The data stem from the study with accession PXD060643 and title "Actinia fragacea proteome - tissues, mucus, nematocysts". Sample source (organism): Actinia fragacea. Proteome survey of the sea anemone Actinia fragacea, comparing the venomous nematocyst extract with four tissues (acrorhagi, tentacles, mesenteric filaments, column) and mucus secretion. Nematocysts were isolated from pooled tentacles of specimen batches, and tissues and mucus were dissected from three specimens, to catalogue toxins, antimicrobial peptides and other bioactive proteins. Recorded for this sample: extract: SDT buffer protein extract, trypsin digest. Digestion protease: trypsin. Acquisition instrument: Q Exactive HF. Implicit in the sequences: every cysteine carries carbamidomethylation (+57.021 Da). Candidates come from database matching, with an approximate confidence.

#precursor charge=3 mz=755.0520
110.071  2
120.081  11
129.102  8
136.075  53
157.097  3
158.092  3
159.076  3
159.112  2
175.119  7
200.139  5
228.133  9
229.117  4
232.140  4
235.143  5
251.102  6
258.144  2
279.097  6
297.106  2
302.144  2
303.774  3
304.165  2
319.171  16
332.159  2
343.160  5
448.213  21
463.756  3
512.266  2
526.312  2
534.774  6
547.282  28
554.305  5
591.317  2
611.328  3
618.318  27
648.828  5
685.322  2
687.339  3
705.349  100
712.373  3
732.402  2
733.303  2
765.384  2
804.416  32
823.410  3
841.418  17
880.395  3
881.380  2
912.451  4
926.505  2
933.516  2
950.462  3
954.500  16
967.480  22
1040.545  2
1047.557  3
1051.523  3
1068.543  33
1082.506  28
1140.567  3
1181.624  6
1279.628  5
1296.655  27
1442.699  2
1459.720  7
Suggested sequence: GVFLHGTELNIDYVSAVESGR (very strong, 99%)
Mods: none | Elemental formula: C100H155N27O33 | Share of listed intensity explained: 92% | Backbone bonds with an ion: 18 of 20 | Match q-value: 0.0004 | From protein: Aminopeptidase W07G4.4 (LOC116302420, A0A6P8IMG4) | Location: 155-175 | Observed mass: 2262.134 Da | Peptide ends: one end was not made by the enzyme | Residues the ladder does not order: G1-V2, L4-H5
Interpreted peaks: 175.119 y1 | 232.140 y2 | 319.171 y3 | 448.213 y4 | 547.282 y5 | 618.318 y6 | 705.349 y7 | 804.416 y8 | 967.480 y9 | 1082.506 y10 | 157.097 b2 | 304.165 b3 | 554.305 b5 | 611.328 b6 | 712.373 b7 | 841.418 b8 | 954.500 b9 | 1068.543 b10 | 534.774 b10^2+ | 1181.624 b11 | 591.317 b11^2+ | 1296.655 b12 | 648.828 b12^2+ | 1459.720 b13 | 823.410 b15^2+ | 158.092 y1-NH3 | 302.144 y3-NH3 | 687.339 y7-H2O | 950.462 y9-NH3 | 1051.523 b10-NH3 | 1279.628 b12-NH3 | 1442.699 b13-NH3 | 129.102 a2 | 526.312 a5 | 926.505 a9 | 1040.545 a10 | 159.076 GT internal | 200.139 LN-CO internal | 228.133 LN internal | 229.117 ID internal | 251.102 DY-CO internal | 258.144 VSA internal | 279.097 DY internal | 343.160 NID internal | 110.071 immonium H | 120.081 immonium F | 136.075 immonium Y